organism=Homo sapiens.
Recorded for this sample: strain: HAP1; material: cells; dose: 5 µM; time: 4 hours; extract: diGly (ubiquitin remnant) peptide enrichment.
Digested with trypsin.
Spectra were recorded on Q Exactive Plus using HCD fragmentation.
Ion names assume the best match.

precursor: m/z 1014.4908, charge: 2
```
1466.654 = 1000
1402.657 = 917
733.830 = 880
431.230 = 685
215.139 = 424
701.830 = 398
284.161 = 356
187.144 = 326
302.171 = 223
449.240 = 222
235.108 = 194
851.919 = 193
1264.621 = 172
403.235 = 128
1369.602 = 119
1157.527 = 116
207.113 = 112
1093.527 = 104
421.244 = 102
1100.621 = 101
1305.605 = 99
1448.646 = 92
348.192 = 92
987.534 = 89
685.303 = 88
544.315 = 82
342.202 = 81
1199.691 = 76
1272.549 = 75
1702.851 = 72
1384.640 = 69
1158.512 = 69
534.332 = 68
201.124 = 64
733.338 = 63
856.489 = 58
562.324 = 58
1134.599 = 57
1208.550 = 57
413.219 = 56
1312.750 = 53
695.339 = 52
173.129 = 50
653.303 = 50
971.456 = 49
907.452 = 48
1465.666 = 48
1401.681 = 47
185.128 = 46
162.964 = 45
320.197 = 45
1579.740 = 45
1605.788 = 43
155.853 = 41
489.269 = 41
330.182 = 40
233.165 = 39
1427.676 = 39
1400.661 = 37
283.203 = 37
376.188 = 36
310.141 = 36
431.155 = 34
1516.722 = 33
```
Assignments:
185.13 y1 +R[Label:13C(6)15N(4)]
348.19 y2 +Y
695.34 y5 +LM[Oxidation]S
971.46 y7 +FE
1157.53 y9 +GE
1272.55 y10 +D
1369.60 y11 +P
685.30 y11^2
1466.65 y12 +P
733.83 y12^2
1579.74 y13 +I
215.14 b2 +TI
302.17 b3 +S
449.24 b4 +F
562.32 b5 +I
330.18 y2-H2O
907.45 y7-CH4SO
1093.53 y9-CH4SO
1208.55 y10-CH4SO
1305.61 y11-CH4SO
653.30 y11-CH4SO^2
1402.66 y12-CH4SO
1448.65 y12-H2O
701.83 y12-CH4SO^2
284.16 b3-H2O
431.23 b4-H2O
544.32 b5-H2O
187.14 a2
421.24 a4
534.33 a5
173.13 internal-IS-CO
201.12 internal-IS
207.11 internal-SF-CO
235.11 internal-SF
310.14 internal-PPD
Plausible peptides: {"TISFIPPDGEFELM[Oxidation]SYR[Label:13C(6)15N(4)]": "99%"}
Mods: oxidation on M14 and a heavy SILAC label on R17
Formula: C86[13C]6H136N16[15N]4O29S
Precursor mass error: +4.2 ppm
Intensity explained: 79%
Protein match: AP-1 complex subunit mu-1 (AP1M1, Q9BXS5)
Location: 252-268
Protein's organism: Homo sapiens